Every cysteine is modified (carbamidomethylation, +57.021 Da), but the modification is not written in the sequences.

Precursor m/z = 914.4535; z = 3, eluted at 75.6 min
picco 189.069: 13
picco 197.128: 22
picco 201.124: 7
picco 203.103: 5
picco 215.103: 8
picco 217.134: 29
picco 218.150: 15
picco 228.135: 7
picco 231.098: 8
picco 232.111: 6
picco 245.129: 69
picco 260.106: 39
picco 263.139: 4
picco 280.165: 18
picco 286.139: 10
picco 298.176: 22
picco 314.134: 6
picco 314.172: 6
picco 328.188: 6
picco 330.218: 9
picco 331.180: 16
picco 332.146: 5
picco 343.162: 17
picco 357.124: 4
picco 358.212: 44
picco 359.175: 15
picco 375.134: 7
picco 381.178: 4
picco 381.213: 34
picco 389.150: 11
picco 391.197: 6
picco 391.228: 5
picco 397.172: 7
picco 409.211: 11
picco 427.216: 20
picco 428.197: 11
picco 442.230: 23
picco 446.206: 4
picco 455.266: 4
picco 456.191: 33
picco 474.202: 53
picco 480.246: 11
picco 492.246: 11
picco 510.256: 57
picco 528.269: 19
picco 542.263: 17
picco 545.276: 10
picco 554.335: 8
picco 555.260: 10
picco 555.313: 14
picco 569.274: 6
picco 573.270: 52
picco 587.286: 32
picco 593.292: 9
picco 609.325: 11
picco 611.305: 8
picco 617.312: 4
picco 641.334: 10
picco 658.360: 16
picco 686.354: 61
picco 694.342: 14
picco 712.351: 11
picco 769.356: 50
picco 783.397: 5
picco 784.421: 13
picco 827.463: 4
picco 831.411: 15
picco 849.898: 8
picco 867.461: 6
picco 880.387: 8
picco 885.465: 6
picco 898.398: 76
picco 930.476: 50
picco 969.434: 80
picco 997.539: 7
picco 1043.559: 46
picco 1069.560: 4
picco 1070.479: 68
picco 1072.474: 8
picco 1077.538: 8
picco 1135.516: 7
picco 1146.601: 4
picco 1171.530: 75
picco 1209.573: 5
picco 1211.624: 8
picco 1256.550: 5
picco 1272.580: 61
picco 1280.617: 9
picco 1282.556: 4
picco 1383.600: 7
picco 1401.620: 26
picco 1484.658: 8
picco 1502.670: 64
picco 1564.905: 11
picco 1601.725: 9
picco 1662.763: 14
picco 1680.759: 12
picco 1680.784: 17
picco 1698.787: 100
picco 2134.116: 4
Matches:
* MGAVDVIPFIPVTETTTAECVEYAK (confidence 99%)
Formula: C122H193N27O40S2
Theoretical neutral mass: 2740.3340 Da
Precursor mass error: +1.7 ppm
Matched intensity: 80%
Cleavages seen: 21 of 24
Source protein: glutamate formimidoyltransferase (ftcD, A0A0B7GVZ6)
Protein positions: 84-108
Ions assigned: [(1698.787, "y15"), (969.434, "y8"), (898.398, "y7"), (1171.530, "y10"), (245.129, "int PF"), (1070.479, "y9"), (1502.670, "y13"), (1272.580, "y11"), (686.354, "b7"), (510.256, "y4"), (474.202, "b5"), (573.270, "b6"), (769.356, "y6"), (930.476, "b9"), (1043.559, "b10"), (358.212, "int IPF"), (260.106, "b3"), (381.213, "y3"), (456.191, "b5-H2O"), (217.134, "int PF-CO"), (1401.620, "y12"), (197.128, "int PV"), (298.176, "int PVT"), (427.216, "int PVTE"), (528.269, "int PVTET"), (280.165, "int PVT-H2O"), (343.162, "int GAVD"), (1680.784, "y15-H2O"), (331.180, "a4"), (658.360, "a7"), (359.175, "b4"), (218.150, "y2"), (189.069, "b2"), (609.325, "y5"), (389.150, "int ECV"), (492.246, "y4-H2O"), (545.276, "a6"), (286.139, "int AVD"), (555.260, "b6-H2O"), (1601.725, "y14"), (849.898, "y15 2+"), (215.103, "int VD"), (880.387, "y7-H2O"), (1484.658, "y13-H2O"), (554.335, "int PFIPV"), (231.098, "int TE"), (201.124, "y2-NH3"), (228.135, "int GAV"), (1383.600, "y12-H2O"), (314.134, "int TET-H2O"), (232.111, "a3"), (314.172, "int VDV"), (328.188, "int DVI"), (203.103, "int TT"), (332.146, "int TET"), (455.266, "int PFIP"), (446.206, "a5")]

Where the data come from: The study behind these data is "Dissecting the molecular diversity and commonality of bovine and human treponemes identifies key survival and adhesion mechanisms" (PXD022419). Sample details: organism: Treponema phagedenis; material: cell pellet. Protein cleavage by trypsin. Instrument of acquisition: Q Exactive.